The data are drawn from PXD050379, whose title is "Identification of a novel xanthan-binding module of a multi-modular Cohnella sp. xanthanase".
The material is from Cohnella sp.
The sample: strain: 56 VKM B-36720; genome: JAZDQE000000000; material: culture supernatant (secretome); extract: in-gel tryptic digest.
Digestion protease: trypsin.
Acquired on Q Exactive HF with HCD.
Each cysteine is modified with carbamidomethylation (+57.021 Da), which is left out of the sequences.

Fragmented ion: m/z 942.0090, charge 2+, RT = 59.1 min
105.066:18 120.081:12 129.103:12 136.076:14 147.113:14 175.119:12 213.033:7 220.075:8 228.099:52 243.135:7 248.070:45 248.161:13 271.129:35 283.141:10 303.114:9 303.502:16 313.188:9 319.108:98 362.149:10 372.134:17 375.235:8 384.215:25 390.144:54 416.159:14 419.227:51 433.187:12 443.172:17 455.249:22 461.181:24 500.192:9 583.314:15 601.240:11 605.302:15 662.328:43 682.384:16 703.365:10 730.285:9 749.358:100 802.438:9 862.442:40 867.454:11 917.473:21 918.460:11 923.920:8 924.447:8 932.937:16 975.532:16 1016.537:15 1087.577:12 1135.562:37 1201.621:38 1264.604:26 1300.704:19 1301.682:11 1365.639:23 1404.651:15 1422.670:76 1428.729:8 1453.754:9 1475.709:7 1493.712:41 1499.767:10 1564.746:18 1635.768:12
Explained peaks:
175.12,y1 +R
375.24,y3 +LS
703.37,y6 +NDV
802.44,y7 +V
917.47,y8 +D
1016.54,y9 +V
1087.58,y10 +A
1201.62,y11 +N
1300.70,y12 +V
1428.73,y13 +Q
1499.77,y14 +A
271.13,b2 +[Acetyl]-VE
384.22,b3 +I
455.25,b4 +A
583.31,b5 +Q
682.38,b6 +V
867.45,b8 +NA
862.44,y16-H2O²⁺
243.14,a2
313.19,int IAQ
Interpretation: [Acetyl]-VEIAQVNAVDVNDVLSR
Conf.: 85%
Mods: acetylation on the N-terminus
Precursor error: +12.7 ppm
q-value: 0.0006
From protein: Probable manganese-dependent inorganic pyrophosphatase (ppaC, A0ABT6TGX4)